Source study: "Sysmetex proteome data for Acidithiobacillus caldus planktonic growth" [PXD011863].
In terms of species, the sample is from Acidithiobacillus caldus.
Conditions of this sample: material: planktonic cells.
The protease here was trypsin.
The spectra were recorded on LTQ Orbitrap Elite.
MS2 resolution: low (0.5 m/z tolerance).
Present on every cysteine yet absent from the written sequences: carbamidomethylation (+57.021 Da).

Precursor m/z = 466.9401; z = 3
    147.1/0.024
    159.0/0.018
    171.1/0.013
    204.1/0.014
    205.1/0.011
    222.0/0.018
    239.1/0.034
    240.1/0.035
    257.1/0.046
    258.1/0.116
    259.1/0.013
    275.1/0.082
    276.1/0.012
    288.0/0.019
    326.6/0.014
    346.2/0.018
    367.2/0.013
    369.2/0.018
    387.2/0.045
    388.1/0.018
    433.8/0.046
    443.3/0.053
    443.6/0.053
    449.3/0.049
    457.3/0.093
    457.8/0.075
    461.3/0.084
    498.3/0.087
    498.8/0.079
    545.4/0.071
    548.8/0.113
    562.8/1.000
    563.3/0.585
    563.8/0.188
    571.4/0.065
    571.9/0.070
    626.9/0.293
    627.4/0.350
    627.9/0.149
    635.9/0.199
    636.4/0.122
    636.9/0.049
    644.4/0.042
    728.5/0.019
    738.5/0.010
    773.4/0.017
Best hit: VVIRRLEEEQK - 0.99
Mods: none; Precursor error: -0.4 ppm; Explained intensity: 43%; Backbone bonds with an ion: 4 of 10; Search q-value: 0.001; Protein match: Co-chaperonin GroES (groES, A0A1E7YR33); Residues: 10-20; Species: Acidithiobacillus caldus; Order taken from the database: V1-E7
Identified fragments:
    147.1/0.024 (y1)
    159.0/0.018 (unknown)
    171.1/0.013 (unknown)
    204.1/0.014 (unknown)
    205.1/0.011 (unknown)
    222.0/0.018 (unknown)
    239.1/0.034 (unknown)
    240.1/0.035 (unknown)
    257.1/0.046 (y2-18)
    258.1/0.116 (y2-17)
    259.1/0.013 (unknown)
    275.1/0.082 (y2)
    276.1/0.012 (unknown)
    288.0/0.019 (unknown)
    326.6/0.014 (unknown)
    346.2/0.018 (unknown)
    367.2/0.013 (unknown)
    369.2/0.018 (unknown)
    387.2/0.045 (y3-17)
    388.1/0.018 (unknown)
    433.8/0.046 (b7^2)
    443.3/0.053 (unknown)
    443.6/0.053 (unknown)
    449.3/0.049 (unknown)
    457.3/0.093 (y7-18^2)
    457.8/0.075 (unknown)
    461.3/0.084 (precursor-18^3)
    498.3/0.087 (b8^2)
    498.8/0.079 (unknown)
    545.4/0.071 (unknown)
    548.8/0.113 (unknown)
    562.8/1.000 (b9^2)
    563.3/0.585 (unknown)
    563.8/0.188 (unknown)
    571.4/0.065 (unknown)
    571.9/0.070 (unknown)
    626.9/0.293 (b10^2)
    627.4/0.350 (unknown)
    627.9/0.149 (unknown)
    635.9/0.199 (unknown)
    636.4/0.122 (unknown)
    636.9/0.049 (unknown)
    644.4/0.042 (y5-18)
    728.5/0.019 (unknown)
    738.5/0.010 (unknown)
    773.4/0.017 (unknown)